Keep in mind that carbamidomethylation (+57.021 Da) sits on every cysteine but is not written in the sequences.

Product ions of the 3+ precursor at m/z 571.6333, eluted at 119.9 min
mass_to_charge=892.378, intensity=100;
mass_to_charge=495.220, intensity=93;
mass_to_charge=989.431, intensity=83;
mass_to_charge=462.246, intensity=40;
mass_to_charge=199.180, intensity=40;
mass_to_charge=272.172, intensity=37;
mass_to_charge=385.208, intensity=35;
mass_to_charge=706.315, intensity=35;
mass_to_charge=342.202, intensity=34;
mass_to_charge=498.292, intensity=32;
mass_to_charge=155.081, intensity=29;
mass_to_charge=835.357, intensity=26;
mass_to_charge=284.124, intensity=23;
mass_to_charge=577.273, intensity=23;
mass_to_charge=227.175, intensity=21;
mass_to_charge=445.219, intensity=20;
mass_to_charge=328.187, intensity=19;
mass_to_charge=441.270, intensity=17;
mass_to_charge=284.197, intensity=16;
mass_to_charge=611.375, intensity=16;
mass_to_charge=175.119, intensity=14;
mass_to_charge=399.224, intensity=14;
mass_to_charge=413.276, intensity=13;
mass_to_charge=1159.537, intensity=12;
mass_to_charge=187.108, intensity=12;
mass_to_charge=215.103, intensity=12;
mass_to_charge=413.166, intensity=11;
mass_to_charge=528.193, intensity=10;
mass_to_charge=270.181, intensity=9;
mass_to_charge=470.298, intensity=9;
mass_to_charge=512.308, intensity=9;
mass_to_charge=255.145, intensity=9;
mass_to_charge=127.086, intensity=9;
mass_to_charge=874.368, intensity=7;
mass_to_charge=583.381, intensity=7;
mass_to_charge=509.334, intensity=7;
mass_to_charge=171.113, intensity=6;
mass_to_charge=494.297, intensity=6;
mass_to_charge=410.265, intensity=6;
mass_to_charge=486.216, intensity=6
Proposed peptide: ILDVIGLPGEEDW(+3.99)PR
ID confidence: highly likely
Elemental formula: C77H121N19O25
Monoisotopic mass: 1711.8781 Da
Precursor error: -0.0 ppm
Bonds covered: 13 of 14
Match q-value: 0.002
Taxon: Homo sapiens
Measured neutral mass: 1711.878 Da
Ion assignments: 127.086 int(PG-CO); 155.081 int(PG); 171.113 int(IG); 175.119 y(1); 187.108 int(DV-CO); 199.180 a(2); 215.103 int(DV); 227.175 b(2); 255.145 y(2)-NH3; 270.181 int(VIG); 272.172 y(2); 284.124 int(PGE); 284.197 int(IGL); 328.187 int(LDV); 342.202 b(3); 385.208 int(DVIG); 413.166 int(PGEE); 413.276 a(4); 441.270 b(4); 445.219 y(3)-NH3; 462.246 y(3); 486.216 y(8)-H2O(2+); 495.220 y(8)(2+); 528.193 int(PGEED); 577.273 y(4); 583.381 a(6); 611.375 b(6); 706.315 y(5); 835.357 y(6); 874.368 y(7)-H2O; 892.378 y(7); 989.431 y(8); 1159.537 y(10)

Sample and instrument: Sampled organism(s): Homo sapiens. Sample details: strain: MOLM-14; material: cells; genotype: NRAS G12C; extract: multiplexed kinase inhibitor bead enrichment. Proteins were subjected to digestion with trypsin. MS/MS on Q Exactive HF, fragmentation by HCD.